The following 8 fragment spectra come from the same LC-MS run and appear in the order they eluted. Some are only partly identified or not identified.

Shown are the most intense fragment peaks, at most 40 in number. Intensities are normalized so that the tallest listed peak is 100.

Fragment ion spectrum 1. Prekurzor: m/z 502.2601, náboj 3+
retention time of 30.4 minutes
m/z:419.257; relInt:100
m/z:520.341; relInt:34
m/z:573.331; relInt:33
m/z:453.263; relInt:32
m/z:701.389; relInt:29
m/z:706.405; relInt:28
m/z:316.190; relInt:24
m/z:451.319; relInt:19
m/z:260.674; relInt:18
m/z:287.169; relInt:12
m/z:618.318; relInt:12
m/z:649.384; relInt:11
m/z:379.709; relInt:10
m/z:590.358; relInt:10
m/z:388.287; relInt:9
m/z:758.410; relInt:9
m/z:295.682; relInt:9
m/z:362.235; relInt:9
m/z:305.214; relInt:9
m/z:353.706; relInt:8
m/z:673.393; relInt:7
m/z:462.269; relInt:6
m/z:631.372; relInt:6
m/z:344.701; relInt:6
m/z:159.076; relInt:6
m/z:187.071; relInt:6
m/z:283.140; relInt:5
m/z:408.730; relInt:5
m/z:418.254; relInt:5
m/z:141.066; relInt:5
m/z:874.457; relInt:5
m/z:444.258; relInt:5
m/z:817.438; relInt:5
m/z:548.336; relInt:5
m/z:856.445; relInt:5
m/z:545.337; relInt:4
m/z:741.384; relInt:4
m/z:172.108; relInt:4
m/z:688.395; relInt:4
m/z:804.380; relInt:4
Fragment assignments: 451.32 -> y(1) +K(+304.21), 618.32 -> y(2) +S(+79.97), 804.38 -> y(4) +GE, 362.24 -> b(1) +(+304.21)-G, 419.26 -> b(2) +G, 573.33 -> b(4) +PG, 701.39 -> b(5) +Q, 758.41 -> b(6) +G, 520.34 -> y(2)-H3PO4, 260.67 -> y(2)-H3PO4^2+, 649.38 -> y(3)-H3PO4, 706.41 -> y(4)-H3PO4, 353.71 -> y(4)-H3PO4^2+, 741.38 -> b(6)-NH3, 545.34 -> a(4), 673.39 -> a(5), 159.08 -> internal GE-CO, 187.07 -> internal GE, 283.14 -> internal PGQ, 305.21 -> cleaved tag
Match: (+304.21)-GGPGQGES(+79.97)K(+304.21)
Estimated probability: 99%
Calculated monoisotopic mass: 1503.7580 Da
Backbone bonds with an ion: 7 of 8
Protein match: Alpha-2B adrenergic receptor (ADRA2B, P18089)
Neutral mass: 1503.758 Da

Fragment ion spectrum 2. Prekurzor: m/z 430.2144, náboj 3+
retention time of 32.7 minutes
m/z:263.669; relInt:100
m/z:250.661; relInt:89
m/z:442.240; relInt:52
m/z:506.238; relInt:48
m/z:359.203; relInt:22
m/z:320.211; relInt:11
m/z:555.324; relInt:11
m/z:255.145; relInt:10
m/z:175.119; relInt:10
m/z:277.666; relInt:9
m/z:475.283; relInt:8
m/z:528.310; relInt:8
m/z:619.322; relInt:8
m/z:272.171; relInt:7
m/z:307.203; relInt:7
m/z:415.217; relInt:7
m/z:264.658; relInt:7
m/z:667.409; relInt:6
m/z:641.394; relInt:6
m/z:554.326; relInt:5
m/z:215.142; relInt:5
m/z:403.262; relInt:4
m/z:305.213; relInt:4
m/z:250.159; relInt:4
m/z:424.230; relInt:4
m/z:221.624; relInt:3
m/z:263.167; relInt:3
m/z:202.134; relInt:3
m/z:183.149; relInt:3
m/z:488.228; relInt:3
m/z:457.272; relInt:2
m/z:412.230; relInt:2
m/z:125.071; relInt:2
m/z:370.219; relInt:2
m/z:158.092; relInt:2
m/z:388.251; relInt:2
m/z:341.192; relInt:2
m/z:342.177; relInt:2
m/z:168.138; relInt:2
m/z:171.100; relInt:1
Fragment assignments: 175.12 -> y(1) +R, 272.17 -> y(2) +P, 359.20 -> y(3) +S, 506.24 -> y(4) +M(+15.99), 619.32 -> y(5) +I, 158.09 -> y(1)-NH3, 255.15 -> y(2)-NH3, 341.19 -> y(3)-H2O, 342.18 -> y(3)-NH3, 171.10 -> y(3)-H2O^2+, 442.24 -> y(4)-CH4SO, 488.23 -> y(4)-H2O, 555.32 -> y(5)-CH4SO, 475.28 -> b(2)-H3PO4, 305.21 -> cleaved tag
Match: (+304.21)-TS(+79.97)PIM(+15.99)SPR
Estimated probability: 75%
Alternatives: (+304.21)-T(+79.97)SPIM(+15.99)SPR (confidence 25%)
Positional isomers that this scan does not fully resolve.
Protein match: Nuclear factor of activated T-cells, cytoplasmic 2 (NFATC2, Q13469)
Neutral mass: 1287.621 Da

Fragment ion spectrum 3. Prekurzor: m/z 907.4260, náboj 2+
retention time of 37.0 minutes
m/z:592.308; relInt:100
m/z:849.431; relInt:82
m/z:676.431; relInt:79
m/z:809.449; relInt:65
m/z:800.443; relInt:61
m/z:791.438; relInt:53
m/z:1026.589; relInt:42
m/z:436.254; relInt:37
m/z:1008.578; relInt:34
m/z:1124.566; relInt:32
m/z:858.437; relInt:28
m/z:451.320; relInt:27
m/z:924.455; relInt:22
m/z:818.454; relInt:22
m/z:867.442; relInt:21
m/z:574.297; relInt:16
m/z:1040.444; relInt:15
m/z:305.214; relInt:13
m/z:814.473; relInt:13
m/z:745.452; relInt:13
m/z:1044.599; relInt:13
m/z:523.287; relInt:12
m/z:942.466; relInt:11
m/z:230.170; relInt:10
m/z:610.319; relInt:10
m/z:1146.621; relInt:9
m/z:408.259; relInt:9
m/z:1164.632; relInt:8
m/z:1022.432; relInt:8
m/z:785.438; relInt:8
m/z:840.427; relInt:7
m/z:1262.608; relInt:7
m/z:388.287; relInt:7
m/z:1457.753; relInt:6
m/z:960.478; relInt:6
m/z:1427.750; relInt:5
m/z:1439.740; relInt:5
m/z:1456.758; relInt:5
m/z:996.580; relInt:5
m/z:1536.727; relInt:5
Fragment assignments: 451.32 -> y(1) +K(+304.21), 676.43 -> y(3) +PQ, 1124.57 -> y(7), 436.25 -> b(1) +(+304.21)-M, 523.29 -> b(2) +S, 745.45 -> y(4)-H3PO4, 1026.59 -> y(7)-H3PO4, 592.31 -> b(3)-H3PO4, 1040.44 -> b(7)-H3PO4, 408.26 -> a(1), 858.44 -> p-H3PO4^2+, 305.21 -> cleaved tag
Match: (+304.21)-MSS(+79.97)PPSS(+79.97)PQK(+304.21)
Estimated probability: 95%
Calculated monoisotopic mass: 1812.8379 Da
Backbone bonds with an ion: 5 of 9
Protein match: Fibronectin type-III domain-containing protein 3A (FNDC3A, Q9Y2H6)
Neutral mass: 1812.837 Da

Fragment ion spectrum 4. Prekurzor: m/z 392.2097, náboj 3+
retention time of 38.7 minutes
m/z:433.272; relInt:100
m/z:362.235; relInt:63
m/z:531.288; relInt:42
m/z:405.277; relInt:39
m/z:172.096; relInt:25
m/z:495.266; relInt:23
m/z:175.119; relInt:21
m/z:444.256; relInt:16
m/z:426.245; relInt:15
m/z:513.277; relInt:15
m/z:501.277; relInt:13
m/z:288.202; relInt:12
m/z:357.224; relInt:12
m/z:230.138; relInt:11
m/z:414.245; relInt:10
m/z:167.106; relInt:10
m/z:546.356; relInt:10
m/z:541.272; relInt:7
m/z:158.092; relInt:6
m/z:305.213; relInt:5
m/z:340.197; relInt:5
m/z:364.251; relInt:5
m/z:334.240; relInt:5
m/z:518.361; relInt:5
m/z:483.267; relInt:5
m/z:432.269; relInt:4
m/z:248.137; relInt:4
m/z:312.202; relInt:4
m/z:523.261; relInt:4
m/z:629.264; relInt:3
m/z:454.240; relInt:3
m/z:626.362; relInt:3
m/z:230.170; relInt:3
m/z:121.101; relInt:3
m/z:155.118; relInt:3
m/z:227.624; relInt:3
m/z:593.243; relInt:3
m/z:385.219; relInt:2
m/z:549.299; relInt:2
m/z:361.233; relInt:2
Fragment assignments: 175.12 -> y(1) +R, 288.20 -> y(2) +L, 629.26 -> y(5) +SSS(+79.97), 362.24 -> b(1) +(+304.21)-G, 433.27 -> b(2) +A, 546.36 -> b(3) +L, 158.09 -> y(1)-NH3, 357.22 -> y(3)-H3PO4, 444.26 -> y(4)-H3PO4, 531.29 -> y(5)-H3PO4, 334.24 -> a(1), 405.28 -> a(2), 518.36 -> a(3), 305.21 -> cleaved tag
Match: (+304.21)-GALSSS(+79.97)LR
Estimated probability: 80%
Alternatives: (+304.21)-GALSS(+79.97)SLR (confidence 15%)
Positional isomers that this scan does not fully resolve.
Protein match: IQ motif and SEC7 domain-containing protein 2 (IQSEC2, Q5JU85)
Neutral mass: 1173.607 Da

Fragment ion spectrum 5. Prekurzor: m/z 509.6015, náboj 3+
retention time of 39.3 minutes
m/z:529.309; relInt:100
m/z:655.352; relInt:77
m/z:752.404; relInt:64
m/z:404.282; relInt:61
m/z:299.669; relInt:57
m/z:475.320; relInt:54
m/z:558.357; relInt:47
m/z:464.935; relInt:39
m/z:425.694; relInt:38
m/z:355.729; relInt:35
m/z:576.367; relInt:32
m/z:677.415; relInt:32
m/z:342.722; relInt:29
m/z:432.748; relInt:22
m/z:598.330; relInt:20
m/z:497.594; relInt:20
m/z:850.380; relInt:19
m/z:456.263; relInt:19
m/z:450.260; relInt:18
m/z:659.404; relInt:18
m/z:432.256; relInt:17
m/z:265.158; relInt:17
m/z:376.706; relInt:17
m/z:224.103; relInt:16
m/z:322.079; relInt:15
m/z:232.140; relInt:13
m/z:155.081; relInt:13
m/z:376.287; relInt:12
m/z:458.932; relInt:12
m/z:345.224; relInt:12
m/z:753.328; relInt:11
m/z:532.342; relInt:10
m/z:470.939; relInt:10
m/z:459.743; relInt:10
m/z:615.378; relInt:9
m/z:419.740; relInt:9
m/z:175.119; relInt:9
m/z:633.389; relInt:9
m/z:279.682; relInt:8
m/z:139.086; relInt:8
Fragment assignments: 175.12 -> y(1) +R, 232.14 -> y(2) +G, 345.22 -> y(3) +L, 432.26 -> y(4) +S, 529.31 -> y(5) +P, 265.16 -> y(5)^2+, 753.33 -> y(7) +GS(+79.97), 850.38 -> y(8) +P, 425.69 -> y(8)^2+, 404.28 -> b(1) +(+304.21)-V, 475.32 -> b(2) +A, 576.37 -> b(3) +T, 677.42 -> b(4) +T, 598.33 -> y(6)-H3PO4, 299.67 -> y(6)-H3PO4^2+, 655.35 -> y(7)-H3PO4, 752.40 -> y(8)-H3PO4, 376.71 -> y(8)-H3PO4^2+, 558.36 -> b(3)-H2O, 659.40 -> b(4)-H2O, 376.29 -> a(1), 155.08 -> internal PG, 322.08 -> internal PGS(+79.97)
Match: (+304.21)-VATTPGS(+79.97)PSLGR
Estimated probability: 99%
Calculated monoisotopic mass: 1525.7826 Da
Backbone bonds with an ion: 10 of 11
Protein match: Tensin-1 (TNS1, Q9HBL0)
Neutral mass: 1525.783 Da

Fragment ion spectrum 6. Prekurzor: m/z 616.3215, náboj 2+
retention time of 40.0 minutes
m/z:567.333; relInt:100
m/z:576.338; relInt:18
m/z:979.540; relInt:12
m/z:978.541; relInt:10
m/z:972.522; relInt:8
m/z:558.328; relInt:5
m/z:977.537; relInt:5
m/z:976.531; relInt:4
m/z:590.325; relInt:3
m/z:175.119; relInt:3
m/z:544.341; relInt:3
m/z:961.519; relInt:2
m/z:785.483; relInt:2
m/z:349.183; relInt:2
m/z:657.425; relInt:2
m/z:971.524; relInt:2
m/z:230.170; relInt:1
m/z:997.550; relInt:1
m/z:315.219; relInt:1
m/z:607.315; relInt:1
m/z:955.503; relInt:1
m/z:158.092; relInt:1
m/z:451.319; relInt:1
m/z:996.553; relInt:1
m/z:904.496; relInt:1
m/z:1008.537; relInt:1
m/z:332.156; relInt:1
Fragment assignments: 175.12 -> y(1) +R, 349.18 -> y(3) +SS, 590.33 -> y(5) +LQ, 158.09 -> y(1)-NH3, 332.16 -> y(3)-NH3, 544.34 -> b(3)-H3PO4, 657.43 -> b(4)-H3PO4, 785.48 -> b(5)-H3PO4, 567.33 -> p-H3PO4^2+, 607.32 -> p-H2O^2+
Match: (+304.21)-GLS(+79.97)LQSSR
Estimated probability: 99%
Calculated monoisotopic mass: 1230.6294 Da
Backbone bonds with an ion: 3 of 7
Protein match: Fasciculation and elongation protein zeta-1 (FEZ1, Q99689)
Neutral mass: 1230.628 Da

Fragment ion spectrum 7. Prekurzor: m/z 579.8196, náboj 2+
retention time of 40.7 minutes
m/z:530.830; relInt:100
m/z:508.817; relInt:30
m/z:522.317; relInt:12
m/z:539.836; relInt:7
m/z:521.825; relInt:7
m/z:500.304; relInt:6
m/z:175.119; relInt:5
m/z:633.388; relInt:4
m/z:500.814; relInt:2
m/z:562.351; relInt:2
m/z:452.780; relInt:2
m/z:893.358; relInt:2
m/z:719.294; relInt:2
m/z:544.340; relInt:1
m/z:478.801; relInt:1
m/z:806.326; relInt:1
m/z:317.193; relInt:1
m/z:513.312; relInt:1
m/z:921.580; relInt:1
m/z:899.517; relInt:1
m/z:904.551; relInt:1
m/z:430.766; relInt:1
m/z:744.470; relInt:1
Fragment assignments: 175.12 -> y(1) +R, 317.19 -> y(3) +AA, 744.47 -> b(4)-H3PO4, 530.83 -> p-H3PO4^2+
Match: (+304.21)-RITS(+79.97)AAR
Estimated probability: 65%
Alternatives: (+304.21)-RIT(+79.97)SAAR (confidence 25%)
Positional isomers that this scan does not fully resolve.
Protein match: Glial fibrillary acidic protein (GFAP, P14136)
Neutral mass: 1157.625 Da

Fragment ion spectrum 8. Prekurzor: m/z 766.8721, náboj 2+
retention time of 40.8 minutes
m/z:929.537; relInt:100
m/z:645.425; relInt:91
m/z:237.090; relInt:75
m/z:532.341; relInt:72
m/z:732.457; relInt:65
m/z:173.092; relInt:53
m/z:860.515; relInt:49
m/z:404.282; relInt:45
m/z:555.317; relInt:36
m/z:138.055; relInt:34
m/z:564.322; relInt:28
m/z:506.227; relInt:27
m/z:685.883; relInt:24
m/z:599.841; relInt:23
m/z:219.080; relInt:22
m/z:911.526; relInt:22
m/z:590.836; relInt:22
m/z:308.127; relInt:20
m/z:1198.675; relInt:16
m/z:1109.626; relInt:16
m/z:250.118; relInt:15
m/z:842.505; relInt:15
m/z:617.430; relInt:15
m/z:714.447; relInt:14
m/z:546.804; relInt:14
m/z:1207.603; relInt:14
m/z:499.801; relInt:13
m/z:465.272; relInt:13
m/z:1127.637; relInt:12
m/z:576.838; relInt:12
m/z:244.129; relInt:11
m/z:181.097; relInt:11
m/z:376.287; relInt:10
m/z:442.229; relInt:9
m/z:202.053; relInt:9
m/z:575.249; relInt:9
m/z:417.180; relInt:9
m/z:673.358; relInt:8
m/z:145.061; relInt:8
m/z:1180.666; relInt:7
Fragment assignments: 237.09 -> y(2) +M(+15.99)A, 308.13 -> y(3) +A, 506.23 -> y(5) +PT, 404.28 -> b(1) +(+304.21)-V, 532.34 -> b(2) +Q, 645.43 -> b(3) +I, 732.46 -> b(4) +S, 860.52 -> b(5) +Q, 173.09 -> y(2)-CH4SO, 219.08 -> y(2)-H2O, 244.13 -> y(3)-CH4SO, 442.23 -> y(5)-CH4SO, 575.25 -> y(6)-H3PO4, 714.45 -> b(4)-H2O, 842.51 -> b(5)-H2O, 929.54 -> b(6)-H3PO4, 1127.64 -> b(8)-H3PO4, 1207.60 -> b(8)-H2O, 1198.68 -> b(9)-H3PO4, 376.29 -> a(1), 617.43 -> a(3), 417.18 -> internal PTAM(+15.99)
Match: (+304.21)-VQISQS(+79.97)PTAM(+15.99)A
Estimated probability: 99%
Calculated monoisotopic mass: 1531.7278 Da
Backbone bonds with an ion: 8 of 10
Protein match: Ephrin type-B receptor 1 (EPHB1, P54762)
Neutral mass: 1531.730 Da

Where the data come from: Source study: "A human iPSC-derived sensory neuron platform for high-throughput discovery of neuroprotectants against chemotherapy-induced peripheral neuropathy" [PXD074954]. Biological source: Homo sapiens. SDS lysis, reduction/alkylation, methanol/chloroform precipitation, Lys-C/trypsin digestion, Fe-NTA phosphopeptide enrichment, TMTpro 18plex labelling, high-pH reversed-phase fractionation into 24 fractions, LC-MS/MS on Orbitrap Ascend. Experimental condition: run type: fraction series; extract: Fe-NTA phosphopeptide enrichment; fraction: 16. Protease used: trypsin. Fragmentation was carried out by HCD, with Orbitrap Ascend as the instrument.